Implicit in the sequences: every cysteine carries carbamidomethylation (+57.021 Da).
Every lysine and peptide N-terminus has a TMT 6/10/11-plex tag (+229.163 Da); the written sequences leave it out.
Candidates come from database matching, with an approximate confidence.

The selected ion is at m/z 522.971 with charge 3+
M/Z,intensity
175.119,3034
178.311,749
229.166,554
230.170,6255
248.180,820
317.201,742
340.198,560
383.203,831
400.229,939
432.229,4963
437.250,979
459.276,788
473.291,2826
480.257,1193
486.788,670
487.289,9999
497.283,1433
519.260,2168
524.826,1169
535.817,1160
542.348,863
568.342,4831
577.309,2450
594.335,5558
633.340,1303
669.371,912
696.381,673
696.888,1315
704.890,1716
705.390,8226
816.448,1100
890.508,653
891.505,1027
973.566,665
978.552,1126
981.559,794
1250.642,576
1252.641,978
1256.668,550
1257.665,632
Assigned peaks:
175.119  y1
400.229  y3
497.283  y4
594.335  y5
524.826  y7++
568.342  y8++
317.201  b1
432.229  b2
519.260  b3
973.566  b5
487.289  b5++
535.817  b6++
383.203  y3-NH3
480.257  y4-NH3
577.309  y5-NH3
542.348  SPK internal
230.170  whole tag
Leading candidate: SDSPKPPPQR
Match confidence: confident
Mods: only the fixed ones
Chemical formula: C63[13C]8H117N17[15N]2O20
Monoisotopic mass: 1565.8931 Da
Cleavages seen: 7 of 9
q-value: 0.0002
Protein match: 6-phosphogluconolactonase (Pgls, Q9CQ60)
Precursor neutral mass: 1565.891 Da
Residues whose order the peaks leave open: P4-K5, P8-Q9

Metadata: Sample species: Mus musculus. Experimental condition: material: jejunal tissue. The proteins underwent trypsin digestion. MS2 spectra: HCD, acquired on Orbitrap Fusion Lumos.